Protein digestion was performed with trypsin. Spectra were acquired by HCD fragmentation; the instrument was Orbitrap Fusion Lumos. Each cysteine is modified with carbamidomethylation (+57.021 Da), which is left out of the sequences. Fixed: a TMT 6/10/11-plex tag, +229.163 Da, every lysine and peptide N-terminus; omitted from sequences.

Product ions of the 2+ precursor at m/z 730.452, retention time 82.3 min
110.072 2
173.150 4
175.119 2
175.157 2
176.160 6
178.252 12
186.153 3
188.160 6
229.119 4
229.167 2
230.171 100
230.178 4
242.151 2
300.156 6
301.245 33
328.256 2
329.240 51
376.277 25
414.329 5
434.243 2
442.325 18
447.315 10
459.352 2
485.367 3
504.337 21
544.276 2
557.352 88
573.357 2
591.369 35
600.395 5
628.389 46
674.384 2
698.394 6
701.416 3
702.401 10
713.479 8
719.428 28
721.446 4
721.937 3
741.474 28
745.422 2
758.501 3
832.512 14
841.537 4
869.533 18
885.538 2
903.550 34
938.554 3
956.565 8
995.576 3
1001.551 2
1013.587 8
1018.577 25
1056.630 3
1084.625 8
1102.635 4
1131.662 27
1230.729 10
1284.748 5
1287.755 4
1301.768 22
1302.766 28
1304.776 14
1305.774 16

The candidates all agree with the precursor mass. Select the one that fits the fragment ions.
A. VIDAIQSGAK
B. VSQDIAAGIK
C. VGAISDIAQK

A, sequence VIDAIQSGAK. The number of matched b and y ions is 18 for A, 4 for B and 7 for C.

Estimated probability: 0.99
What each peak is: 229.119 [internal ID], 230.171 [cleaved tag], 242.151 [internal IQ], 300.156 [internal IDA], 301.245 [a1], 329.240 [b1], 376.277 [y1], 414.329 [a2], 442.325 [b2], 447.315 [y2], 504.337 [y3], 557.352 [b3], 573.357 [y4-H2O], 591.369 [y4], 600.395 [a4], 628.389 [b4], 701.416 [y5-H2O], 702.401 [y5-NH3], 713.479 [a5], 719.428 [y5], 721.446 [p-H2O^2], 721.937 [p-NH3^2], 741.474 [b5], 832.512 [y6], 841.537 [a6], 869.533 [b6], 885.538 [y7-H2O], 903.550 [y7], 938.554 [b7-H2O], 956.565 [b7], 995.576 [b8-H2O], 1001.551 [y8-NH3], 1013.587 [b8], 1018.577 [y8], 1056.630 [a9], 1084.625 [b9], 1131.662 [y9]